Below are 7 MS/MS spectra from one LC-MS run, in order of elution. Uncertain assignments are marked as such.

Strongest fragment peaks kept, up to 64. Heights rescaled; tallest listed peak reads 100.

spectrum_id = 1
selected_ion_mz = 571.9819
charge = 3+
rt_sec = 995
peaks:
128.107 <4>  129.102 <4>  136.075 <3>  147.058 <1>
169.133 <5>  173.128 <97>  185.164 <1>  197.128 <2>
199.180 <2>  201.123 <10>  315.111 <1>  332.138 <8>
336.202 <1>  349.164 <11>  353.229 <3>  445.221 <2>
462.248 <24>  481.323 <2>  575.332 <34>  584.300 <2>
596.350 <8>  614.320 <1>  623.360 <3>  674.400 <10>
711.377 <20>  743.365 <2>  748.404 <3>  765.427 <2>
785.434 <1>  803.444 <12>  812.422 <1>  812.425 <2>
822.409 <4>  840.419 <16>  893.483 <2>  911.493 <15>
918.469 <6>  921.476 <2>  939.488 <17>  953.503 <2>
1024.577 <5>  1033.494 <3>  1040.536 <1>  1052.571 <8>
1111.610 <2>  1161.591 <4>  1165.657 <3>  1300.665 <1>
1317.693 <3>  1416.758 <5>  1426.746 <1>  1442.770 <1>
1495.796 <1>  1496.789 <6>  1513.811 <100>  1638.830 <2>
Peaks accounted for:
m/z 349.164: y2 +C[Carbamidomethyl]R[Methyl]
m/z 462.248: y3 +I
m/z 575.332: y4 +L
m/z 674.400: y5 +V
m/z 803.444: y6 +E
m/z 918.469: y7 +D
m/z 1033.494: y8 +D
m/z 1161.591: y9 +K
m/z 1317.693: y10 +R
m/z 1416.758: y11 +V
m/z 1513.811: y12 +P
m/z 201.123: b2 +SL
m/z 911.493: b8
m/z 1040.536: b9 +E
m/z 332.138: y2-NH3
m/z 445.221: y3-NH3
m/z 785.434: y6-H2O
m/z 1300.665: y10-NH3
m/z 1495.796: y12-H2O
m/z 1496.789: y12-NH3
m/z 748.404: y12-H2O(2+)
m/z 893.483: b8-H2O
m/z 173.128: a2
m/z 169.133: int PV-CO
m/z 197.128: int PV
m/z 353.229: int PVR
m/z 481.323: int PVRK
m/z 596.350: int PVRKD
m/z 711.377: int PVRKDD
Assignment: SLPVRKDDEVLIC[Carbamidomethyl]R[Methyl] (90%)
Share of listed intensity explained: 81%
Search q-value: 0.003

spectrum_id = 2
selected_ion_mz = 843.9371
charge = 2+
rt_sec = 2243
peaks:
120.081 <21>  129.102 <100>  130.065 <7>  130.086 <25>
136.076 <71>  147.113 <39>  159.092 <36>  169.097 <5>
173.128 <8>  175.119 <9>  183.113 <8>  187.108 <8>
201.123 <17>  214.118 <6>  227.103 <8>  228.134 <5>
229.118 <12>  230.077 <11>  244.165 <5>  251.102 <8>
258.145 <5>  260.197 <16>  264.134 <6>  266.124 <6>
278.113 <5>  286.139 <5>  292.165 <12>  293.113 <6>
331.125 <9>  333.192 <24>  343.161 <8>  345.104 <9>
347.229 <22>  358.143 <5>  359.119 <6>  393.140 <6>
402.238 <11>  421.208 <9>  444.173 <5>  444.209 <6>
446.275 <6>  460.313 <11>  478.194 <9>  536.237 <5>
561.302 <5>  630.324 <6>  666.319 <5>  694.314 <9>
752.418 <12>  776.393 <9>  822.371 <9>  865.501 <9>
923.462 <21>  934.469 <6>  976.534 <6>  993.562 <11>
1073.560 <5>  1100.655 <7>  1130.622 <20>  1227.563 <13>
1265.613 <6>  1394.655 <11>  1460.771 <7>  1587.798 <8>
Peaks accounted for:
m/z 147.113: y1 +K
m/z 260.197: y2 +L
m/z 347.229: y3 +S
m/z 460.313: y4 +I
m/z 752.418: y6 +YE
m/z 865.501: y7 +I
m/z 993.562: y8 +Q
m/z 1130.622: y9 +H
m/z 1587.798: y13
m/z 214.118: b2 +VN
m/z 444.173: b4 +N[Deamidated]D
m/z 694.314: b6 +LH
m/z 822.371: b7 +Q
m/z 1227.563: b10 +IYE
m/z 129.102: y1-H2O
m/z 130.086: y1-NH3
m/z 976.534: y8-NH3
m/z 666.319: a6
m/z 345.104: int NN[Deamidated]D
m/z 136.076: Y immonium
Assignment: VNN[Deamidated]DLHQIYEISLK (90%) / VN[Deamidated]NDLHQIYEISLK (10%)
The site of the modification is ambiguous.
Share of listed intensity explained: 50%

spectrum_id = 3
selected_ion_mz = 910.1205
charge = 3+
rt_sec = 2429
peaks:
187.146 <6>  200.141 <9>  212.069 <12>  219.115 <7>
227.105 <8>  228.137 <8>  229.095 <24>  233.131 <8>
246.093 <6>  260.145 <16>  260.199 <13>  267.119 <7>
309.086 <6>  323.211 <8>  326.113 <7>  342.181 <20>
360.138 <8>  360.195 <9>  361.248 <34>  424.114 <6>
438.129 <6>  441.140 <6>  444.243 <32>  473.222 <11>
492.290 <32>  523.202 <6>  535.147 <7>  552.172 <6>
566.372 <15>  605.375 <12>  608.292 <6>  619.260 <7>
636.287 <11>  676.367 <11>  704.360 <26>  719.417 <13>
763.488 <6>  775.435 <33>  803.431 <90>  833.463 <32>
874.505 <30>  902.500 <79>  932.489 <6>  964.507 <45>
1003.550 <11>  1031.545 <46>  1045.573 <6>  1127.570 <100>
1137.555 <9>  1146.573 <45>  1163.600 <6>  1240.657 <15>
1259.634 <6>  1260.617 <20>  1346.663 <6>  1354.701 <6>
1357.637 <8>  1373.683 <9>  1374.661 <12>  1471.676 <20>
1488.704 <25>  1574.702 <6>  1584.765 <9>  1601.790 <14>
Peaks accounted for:
m/z 260.199: y2 +LK
m/z 361.248: y3 +T
m/z 492.290: y4 +M
m/z 605.375: y5 +L
m/z 719.417: y6 +N
m/z 833.463: y7 +N
m/z 964.507: y8 +M
m/z 1127.570: y9 +Y
m/z 1240.657: y10 +I
m/z 1354.701: y11 +N
m/z 444.243: b3 +C[Propionamide]IR
m/z 704.360: b5 +PY
m/z 803.431: b6 +V
m/z 902.500: b7 +V
m/z 1031.545: b8 +E
m/z 1146.573: b9 +D
m/z 1260.617: b10 +N
m/z 1374.661: b11 +N
m/z 1488.704: b12 +N
m/z 1601.790: b13 +I
m/z 1357.637: b11-NH3
m/z 1471.676: b12-NH3
m/z 1584.765: b13-NH3
m/z 260.145: a2
m/z 676.367: a5
m/z 775.435: a6
m/z 874.505: a7
m/z 1003.550: a8
m/z 1346.663: a11
m/z 200.141: int NI-CO
m/z 228.137: int NI
m/z 229.095: int NN
m/z 246.093: int MN
m/z 342.181: int NNI
m/z 360.138: int MNN
m/z 360.195: int PYV
m/z 473.222: int MNNL
m/z 523.202: int YMNN
Assignment: C[Propionamide]IRPYVVEDNNNIYMNNLMTLK (40%)

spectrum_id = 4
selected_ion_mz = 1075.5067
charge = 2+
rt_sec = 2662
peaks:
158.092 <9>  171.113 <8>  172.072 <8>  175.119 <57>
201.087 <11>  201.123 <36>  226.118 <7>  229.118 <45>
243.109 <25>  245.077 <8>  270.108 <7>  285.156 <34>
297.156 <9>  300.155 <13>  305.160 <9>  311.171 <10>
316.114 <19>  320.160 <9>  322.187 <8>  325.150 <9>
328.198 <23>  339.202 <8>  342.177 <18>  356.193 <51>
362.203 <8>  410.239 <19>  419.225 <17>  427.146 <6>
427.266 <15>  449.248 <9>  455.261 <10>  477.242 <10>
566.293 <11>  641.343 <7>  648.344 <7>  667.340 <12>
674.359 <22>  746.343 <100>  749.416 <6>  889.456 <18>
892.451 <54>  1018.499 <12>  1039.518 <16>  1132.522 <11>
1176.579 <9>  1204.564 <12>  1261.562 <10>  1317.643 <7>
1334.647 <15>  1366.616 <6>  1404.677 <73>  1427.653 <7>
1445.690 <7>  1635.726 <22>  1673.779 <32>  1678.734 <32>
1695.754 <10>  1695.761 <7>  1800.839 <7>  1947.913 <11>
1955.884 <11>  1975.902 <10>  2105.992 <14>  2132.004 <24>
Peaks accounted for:
m/z 175.119: y1 +R
m/z 322.187: y2 +F
m/z 641.343: y5 +GYV
m/z 889.456: y7 +FT
m/z 1018.499: y8 +E
m/z 1204.564: y10 +GE
m/z 1317.643: y11 +I
m/z 1404.677: y12 +S
m/z 1695.761: y15 +PGD[Cation:Na]
m/z 171.113: b2 +IG
m/z 285.156: b3 +N
m/z 356.193: b4 +A
m/z 455.261: b5 +V
m/z 746.343: b8 +PGD[Cation:Na]
m/z 1132.522: b12
m/z 1261.562: b13 +E
m/z 1975.902: b19
m/z 158.092: y1-NH3
m/z 305.160: y2-NH3
m/z 1678.734: y15-NH3
m/z 328.198: a4
m/z 427.266: a5
m/z 1947.913: a19
m/z 172.072: int GN
m/z 201.123: int SI
m/z 243.109: int GNA
m/z 300.155: int IGE
m/z 316.114: int GEE
m/z 320.160: int GYV
m/z 342.177: int GNAV
Assignment: IGNAVPGDSIGEEFTGYVFR + a sodium ion in place of a proton (+21.982 Da) (site open) (90%)

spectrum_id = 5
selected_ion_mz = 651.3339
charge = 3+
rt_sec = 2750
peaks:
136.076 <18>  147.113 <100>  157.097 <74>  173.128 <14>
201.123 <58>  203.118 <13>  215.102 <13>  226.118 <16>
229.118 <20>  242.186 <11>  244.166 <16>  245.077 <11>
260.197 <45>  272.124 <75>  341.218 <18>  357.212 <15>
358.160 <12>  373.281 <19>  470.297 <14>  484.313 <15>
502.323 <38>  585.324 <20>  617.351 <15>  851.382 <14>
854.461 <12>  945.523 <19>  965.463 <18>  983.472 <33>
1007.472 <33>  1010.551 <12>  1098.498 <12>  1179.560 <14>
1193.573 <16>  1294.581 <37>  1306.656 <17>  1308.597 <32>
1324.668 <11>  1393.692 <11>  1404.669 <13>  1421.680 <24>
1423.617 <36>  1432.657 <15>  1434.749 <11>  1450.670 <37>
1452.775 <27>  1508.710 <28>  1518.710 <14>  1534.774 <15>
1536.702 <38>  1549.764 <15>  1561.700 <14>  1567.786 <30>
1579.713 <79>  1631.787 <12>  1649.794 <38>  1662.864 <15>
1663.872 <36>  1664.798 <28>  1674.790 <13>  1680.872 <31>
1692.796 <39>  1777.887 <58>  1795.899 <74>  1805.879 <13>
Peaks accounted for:
m/z 147.113: y1 +K
m/z 260.197: y2 +I
m/z 373.281: y3 +L
m/z 502.323: y4 +E
m/z 617.351: y5 +D
m/z 945.523: y8 +LSQ
m/z 1098.498: y9 +D[Cation:Ca]
m/z 1324.668: y11 +LL
m/z 1567.786: y13 +DK
m/z 1680.872: y14 +L
m/z 1795.899: y15 +D
m/z 157.097: b2 +GV
m/z 272.124: b3 +D
m/z 1007.472: b9
m/z 1450.670: b13
m/z 1579.713: b14 +E
m/z 1692.796: b15 +L
m/z 1805.879: b16 +I
m/z 242.186: y2-H2O
m/z 484.313: y4-H2O
m/z 1193.573: y10-H2O
m/z 1306.656: y11-H2O
m/z 1434.749: y12-H2O
m/z 1549.764: y13-H2O
m/z 1662.864: y14-H2O
m/z 1777.887: y15-H2O
m/z 1432.657: b13-H2O
m/z 1561.700: b14-H2O
m/z 1674.790: b15-H2O
m/z 1664.798: a15
m/z 173.128: int LS-CO
m/z 201.123: int LS
m/z 215.102: int VD
m/z 229.118: int DL
m/z 245.077: int DE
m/z 357.212: int LDK
m/z 358.160: int DEL
m/z 470.297: int LDKL
Assignment: GVDLDKLLDLSQDELIK + a calcium ion in place of two protons (+37.947 Da) (site open) (90%)

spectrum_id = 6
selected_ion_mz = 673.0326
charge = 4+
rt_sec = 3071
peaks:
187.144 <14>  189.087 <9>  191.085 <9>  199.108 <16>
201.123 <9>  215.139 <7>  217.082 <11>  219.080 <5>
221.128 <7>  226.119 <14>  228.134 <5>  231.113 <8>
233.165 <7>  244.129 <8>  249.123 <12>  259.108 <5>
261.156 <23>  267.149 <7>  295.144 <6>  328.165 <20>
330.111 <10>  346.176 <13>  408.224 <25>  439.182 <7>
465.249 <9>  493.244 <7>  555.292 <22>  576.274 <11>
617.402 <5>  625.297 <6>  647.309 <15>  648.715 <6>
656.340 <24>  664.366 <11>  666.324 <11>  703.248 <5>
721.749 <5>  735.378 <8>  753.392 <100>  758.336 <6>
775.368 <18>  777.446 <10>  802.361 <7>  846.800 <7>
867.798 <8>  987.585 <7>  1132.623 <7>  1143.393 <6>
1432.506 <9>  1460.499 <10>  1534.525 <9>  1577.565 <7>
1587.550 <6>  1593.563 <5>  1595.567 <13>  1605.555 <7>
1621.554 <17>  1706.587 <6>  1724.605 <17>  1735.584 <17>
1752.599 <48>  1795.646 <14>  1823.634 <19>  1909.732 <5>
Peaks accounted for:
m/z 261.156: y2 +NK
m/z 408.224: y3 +F
m/z 555.292: y4 +F
m/z 656.340: y5 +T
m/z 753.392: y6 +P
m/z 219.080: b2 +MS
m/z 1752.599: b14
m/z 1823.634: b15 +A
m/z 244.129: y2-NH3
m/z 735.378: y6-H2O
m/z 330.111: b3-H2O
m/z 1735.584: b14-NH3
m/z 191.085: a2
m/z 1724.605: a14
m/z 1795.646: a15
m/z 189.087: int ST
m/z 199.108: int PT
m/z 217.082: int SE
m/z 221.128: int TF-CO
m/z 231.113: int TF-H2O
m/z 249.123: int TF
m/z 267.149: int FF-CO
m/z 295.144: int FF
m/z 328.165: int PTF-H2O
m/z 346.176: int PTF
m/z 493.244: int PTFF
Assignment: MSEFDSNEFSTFYEALPTFFNK plus a calcium ion in place of two protons (+37.947 Da), site not determined (40%)

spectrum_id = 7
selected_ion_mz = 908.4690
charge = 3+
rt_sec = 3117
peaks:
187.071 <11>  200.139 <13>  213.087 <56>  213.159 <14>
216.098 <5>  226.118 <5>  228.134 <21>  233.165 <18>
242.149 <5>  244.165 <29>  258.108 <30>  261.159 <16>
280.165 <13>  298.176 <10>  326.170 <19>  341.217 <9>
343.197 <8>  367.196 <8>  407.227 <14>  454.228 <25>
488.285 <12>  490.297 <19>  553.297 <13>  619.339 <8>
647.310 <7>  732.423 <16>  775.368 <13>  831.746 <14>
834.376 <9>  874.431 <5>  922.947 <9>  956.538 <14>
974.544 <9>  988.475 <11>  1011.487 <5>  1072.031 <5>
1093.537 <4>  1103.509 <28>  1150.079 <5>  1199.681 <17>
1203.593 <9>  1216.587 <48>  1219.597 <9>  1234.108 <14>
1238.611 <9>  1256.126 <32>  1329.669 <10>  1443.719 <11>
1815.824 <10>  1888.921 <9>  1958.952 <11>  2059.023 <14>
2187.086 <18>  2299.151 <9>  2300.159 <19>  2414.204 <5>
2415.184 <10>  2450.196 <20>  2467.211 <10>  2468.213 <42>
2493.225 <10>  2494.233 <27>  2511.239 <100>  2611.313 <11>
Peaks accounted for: -
Assignment: no reliable match

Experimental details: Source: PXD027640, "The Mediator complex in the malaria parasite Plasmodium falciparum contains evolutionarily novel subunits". Origin (species): Plasmodium falciparum 3D7. Experimental condition: strain: 3D7; genotype: PfMed31 HA-tagged; treatment: bait: PfMed31-HA. The protein sample was treated with trypsin for digestion. Which instrument? Q Exactive.